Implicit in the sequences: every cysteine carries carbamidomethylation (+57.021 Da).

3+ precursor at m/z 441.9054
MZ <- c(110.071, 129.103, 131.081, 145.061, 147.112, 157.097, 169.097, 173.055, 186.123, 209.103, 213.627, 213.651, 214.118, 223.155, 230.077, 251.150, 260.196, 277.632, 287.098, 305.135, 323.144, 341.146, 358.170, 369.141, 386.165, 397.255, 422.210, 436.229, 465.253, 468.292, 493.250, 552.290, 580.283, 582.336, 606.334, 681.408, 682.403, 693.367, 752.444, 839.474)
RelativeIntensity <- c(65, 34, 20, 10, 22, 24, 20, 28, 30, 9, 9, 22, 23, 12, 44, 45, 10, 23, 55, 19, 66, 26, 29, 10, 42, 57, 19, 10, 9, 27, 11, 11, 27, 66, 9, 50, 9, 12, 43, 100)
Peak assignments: 147.11 -> y1 +K, 260.20 -> y2 +L, 397.26 -> y3 +H, 468.29 -> y4 +A, 582.34 -> y5 +N, 681.41 -> y6 +V, 752.44 -> y7 +A, 839.47 -> y8 +S, 157.10 -> b2 +VG, 386.17 -> b4 +DN, 369.14 -> b4-NH3, 129.10 -> a2, 358.17 -> a4, 436.23 -> precursor-NH3^3, 145.06 -> int GD-CO, 173.06 -> int GD, 186.12 -> int NV-CO, 209.10 -> int AH, 214.12 -> int NV, 223.16 -> int HL-CO, 230.08 -> int DN, 251.15 -> int HL, 287.10 -> int GDN, 323.14 -> int NAH, 110.07 -> imm H
Peptide call: VGDNVSAVNAHLK, 99%
Mods: none; Formula: C56H94N18O19; Calculated mass: 1322.6943 Da; Mass error: +0.1 ppm; Share of listed intensity explained: 79%; Bond coverage: 10 of 12; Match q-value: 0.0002

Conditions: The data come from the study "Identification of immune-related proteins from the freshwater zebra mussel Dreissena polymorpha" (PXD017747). Sample from Dreissena polymorpha. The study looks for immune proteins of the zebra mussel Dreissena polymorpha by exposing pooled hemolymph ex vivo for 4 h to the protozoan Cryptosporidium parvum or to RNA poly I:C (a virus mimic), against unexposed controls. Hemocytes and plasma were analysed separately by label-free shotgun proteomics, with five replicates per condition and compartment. Digestion was done with trypsin. Instrument of acquisition: Q Exactive HF.